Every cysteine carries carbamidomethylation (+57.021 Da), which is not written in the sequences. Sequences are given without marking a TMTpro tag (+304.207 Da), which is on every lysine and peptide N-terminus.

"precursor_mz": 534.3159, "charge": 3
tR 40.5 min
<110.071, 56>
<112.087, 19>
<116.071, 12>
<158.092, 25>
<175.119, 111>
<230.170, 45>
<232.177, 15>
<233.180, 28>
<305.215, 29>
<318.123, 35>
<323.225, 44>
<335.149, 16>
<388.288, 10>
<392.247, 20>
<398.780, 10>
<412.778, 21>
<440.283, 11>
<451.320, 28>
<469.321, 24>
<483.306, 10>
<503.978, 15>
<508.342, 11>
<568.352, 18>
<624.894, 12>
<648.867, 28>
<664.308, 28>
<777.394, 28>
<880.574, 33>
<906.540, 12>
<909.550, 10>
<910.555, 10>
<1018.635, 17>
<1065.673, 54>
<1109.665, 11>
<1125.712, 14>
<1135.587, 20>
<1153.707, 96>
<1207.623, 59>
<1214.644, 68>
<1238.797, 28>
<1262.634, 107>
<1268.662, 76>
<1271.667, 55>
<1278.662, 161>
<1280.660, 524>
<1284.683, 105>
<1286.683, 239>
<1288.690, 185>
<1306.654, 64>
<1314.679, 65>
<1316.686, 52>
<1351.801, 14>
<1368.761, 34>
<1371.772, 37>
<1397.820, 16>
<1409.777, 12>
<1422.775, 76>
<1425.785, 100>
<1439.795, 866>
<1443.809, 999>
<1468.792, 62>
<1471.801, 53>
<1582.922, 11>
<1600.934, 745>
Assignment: SKLESLCR 0.90
PTMs: only the fixed ones
Elemental formula: C56[13C]14H123N15[15N]4O20S
Calculated monoisotopic mass: 1599.9264 Da
Precursor mass error: -0.3 ppm
Explained intensity: 21%
Bonds covered: 6 of 7
Order not shown by the fragments: E4-S5
Peaks accounted for:
ion	m/z
imm(R-NH3)	112.087
y1-NH3	158.092
y1	175.119
intact tag	305.215
y2-NH3	318.123
y2	335.149
b1	392.247
b2++	412.778
b3++	469.321
b5-H2O++	568.352
b6-H2O++	624.894
y5	664.308
y6	777.394
a5	1125.712
b5	1153.707
precursor	1600.934

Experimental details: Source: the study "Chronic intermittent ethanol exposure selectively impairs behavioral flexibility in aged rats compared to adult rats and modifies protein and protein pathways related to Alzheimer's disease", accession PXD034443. The specimen is from Rattus norvegicus. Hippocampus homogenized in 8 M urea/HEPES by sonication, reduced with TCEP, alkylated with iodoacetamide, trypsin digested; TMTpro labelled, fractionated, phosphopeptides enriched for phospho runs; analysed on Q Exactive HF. Recorded for this sample: material: hippocampus; time: aged (70 weeks old at start); tmt mix: ethanol gavage and water gavage rats; fraction: 12. Enzyme: trypsin. Tandem mass spectra were obtained on Q Exactive HF.